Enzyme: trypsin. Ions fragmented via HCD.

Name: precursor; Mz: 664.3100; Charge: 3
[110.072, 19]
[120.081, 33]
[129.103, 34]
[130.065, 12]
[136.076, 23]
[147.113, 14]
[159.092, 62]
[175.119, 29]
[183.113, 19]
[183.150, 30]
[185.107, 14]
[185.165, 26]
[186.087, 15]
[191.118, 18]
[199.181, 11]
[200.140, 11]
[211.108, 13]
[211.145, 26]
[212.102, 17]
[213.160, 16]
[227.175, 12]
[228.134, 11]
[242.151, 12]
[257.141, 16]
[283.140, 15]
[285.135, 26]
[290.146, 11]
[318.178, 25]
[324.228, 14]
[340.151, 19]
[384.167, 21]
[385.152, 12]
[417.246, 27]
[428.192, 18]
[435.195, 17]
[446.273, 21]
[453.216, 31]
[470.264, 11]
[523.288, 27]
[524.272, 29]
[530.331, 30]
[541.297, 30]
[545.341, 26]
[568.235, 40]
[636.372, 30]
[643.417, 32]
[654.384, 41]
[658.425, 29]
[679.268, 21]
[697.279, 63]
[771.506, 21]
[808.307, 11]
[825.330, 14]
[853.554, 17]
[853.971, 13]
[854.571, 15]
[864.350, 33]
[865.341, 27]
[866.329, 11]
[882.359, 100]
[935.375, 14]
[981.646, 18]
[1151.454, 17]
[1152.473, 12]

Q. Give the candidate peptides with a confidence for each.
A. [+42.0106]-PVNLGLWDTAGQEDYDR
ID confidence: 99%

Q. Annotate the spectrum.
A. 136.08 imm(Y), 159.09 imm(W), 175.12 y1, 186.09 internal GQ, 200.14 internal NL-CO, 211.15 a2, 228.13 internal NL, 290.15 y2, 435.20 y3-H2O, 523.29 b5, 568.24 y4, 636.37 b6, 679.27 y5-H2O, 697.28 y5, 808.31 y6-NH3, 825.33 y6, 864.35 y7-H2O, 865.34 y7-NH3, 882.36 y7, 1151.45 y10-H2O

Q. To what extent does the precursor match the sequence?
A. With a calculated m/z of 664.3096, the error comes to +0.7 ppm.

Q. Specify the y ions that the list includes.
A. y1, y2, y4, y5, y6 and y7.

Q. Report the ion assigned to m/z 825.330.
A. Identity of m/z 825.330: y6 - the last 6 residues (QEDYDR), charge 1+.